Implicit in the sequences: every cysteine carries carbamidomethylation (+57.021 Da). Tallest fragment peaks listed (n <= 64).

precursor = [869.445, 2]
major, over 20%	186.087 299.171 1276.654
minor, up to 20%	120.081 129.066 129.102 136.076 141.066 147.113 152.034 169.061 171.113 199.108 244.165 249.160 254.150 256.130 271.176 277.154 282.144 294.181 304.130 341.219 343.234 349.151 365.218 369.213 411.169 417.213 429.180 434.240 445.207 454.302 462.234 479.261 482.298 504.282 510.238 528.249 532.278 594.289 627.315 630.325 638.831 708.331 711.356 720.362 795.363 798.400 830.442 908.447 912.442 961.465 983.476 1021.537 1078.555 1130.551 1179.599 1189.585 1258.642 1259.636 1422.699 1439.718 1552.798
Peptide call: GQIYPTGLLSNN[+0.9840]NAFK, 98%
Mods: deamidation on N12 | Elemental formula: C78H120N20O25 | Matched intensity: 83% | Bond coverage: 14 of 15 | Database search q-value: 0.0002 | Observed mass: 1736.875 Da | Residues whose order the peaks leave open: G1-Q2
Ion assignments:
120.081  imm. F
129.102  y1-H2O
136.076  imm. Y
147.113  y1
169.061  b2-NH3
171.113  GL internal
186.087  b2
199.108  PT internal
256.130  PTG internal
271.176  a3
277.154  y2-NH3
282.144  b3-NH3
294.181  y2
299.171  b3
365.218  y3
369.213  PTGL internal
434.240  a4
445.207  b4-NH3
462.234  b4
479.261  y4
482.298  PTGLL internal
594.289  y5
638.831  y12²⁺
708.331  y6
711.356  y13-H2O²⁺
720.362  y13²⁺
795.363  y7
830.442  b8
908.447  y8
1021.537  y9
1078.555  y10
1179.599  y11
1258.642  y12-H2O
1259.636  b12
1276.654  y12
1422.699  y13-NH3
1439.718  y13
1552.798  y14

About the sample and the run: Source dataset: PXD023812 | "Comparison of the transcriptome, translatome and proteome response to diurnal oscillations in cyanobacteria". Material from Synechocystis sp. PCC 6803 substr. GT-I was analysed. Conditions of this sample: strain: PCC 6803 substrain GT-I; material: cells; medium: BG-11; setting: turbidostat photobioreactor, artificial day-night light regime, 7% CO2. enzyme=trypsin. MS2 spectra: HCD, acquired on Q Exactive HF.